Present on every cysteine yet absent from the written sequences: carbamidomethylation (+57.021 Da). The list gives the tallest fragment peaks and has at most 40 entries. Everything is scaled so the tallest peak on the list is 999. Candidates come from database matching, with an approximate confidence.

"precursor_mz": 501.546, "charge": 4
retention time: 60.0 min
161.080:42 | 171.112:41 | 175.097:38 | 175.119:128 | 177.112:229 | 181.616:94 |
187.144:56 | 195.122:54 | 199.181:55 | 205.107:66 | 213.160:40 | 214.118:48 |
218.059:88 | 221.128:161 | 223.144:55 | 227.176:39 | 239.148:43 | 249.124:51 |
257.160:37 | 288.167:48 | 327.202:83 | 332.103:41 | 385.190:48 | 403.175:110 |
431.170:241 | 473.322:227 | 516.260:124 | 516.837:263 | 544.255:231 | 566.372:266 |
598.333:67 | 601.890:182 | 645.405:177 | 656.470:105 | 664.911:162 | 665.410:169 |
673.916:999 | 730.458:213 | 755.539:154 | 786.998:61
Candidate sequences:
1. GCGGVIIGSAVSFLILKRR (99%)
Modified residues: only the fixed ones | Elemental formula: C89H155N27O23S | Share of listed intensity explained: 75% | Bonds covered: 11 of 18 | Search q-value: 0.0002 | Protein: MICOS complex subunit MIC10 (Mic10b, Q8SY69) | Order taken from the database: G1-C2, F13-R18
Peak annotations: internal IG 171.112; y1 175.119; internal II-CO 199.181; internal VI 213.160; internal GGV 214.118; b2 218.059; internal II 227.176; internal GGVI 327.202; b4 332.103; a5 403.175; b5 431.170; y7²⁺ 473.322; a6 516.260; y8²⁺ 516.837; b6 544.255; y9²⁺ 566.372; y10²⁺ 601.890; y11²⁺ 645.405; y12-H2O²⁺ 664.911; y12-H2O²⁺ isotope 665.410; y12²⁺ 673.916; y13²⁺ 730.458; y14²⁺ 786.998

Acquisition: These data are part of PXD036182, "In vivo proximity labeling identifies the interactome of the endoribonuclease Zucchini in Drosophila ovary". The sample comes from Drosophila melanogaster. Sample conditions: material: ovary; extract: streptavidin-enriched biotinylated peptides. Proteins were proteolysed with trypsin. How were the spectra acquired? On Orbitrap Eclipse, using HCD.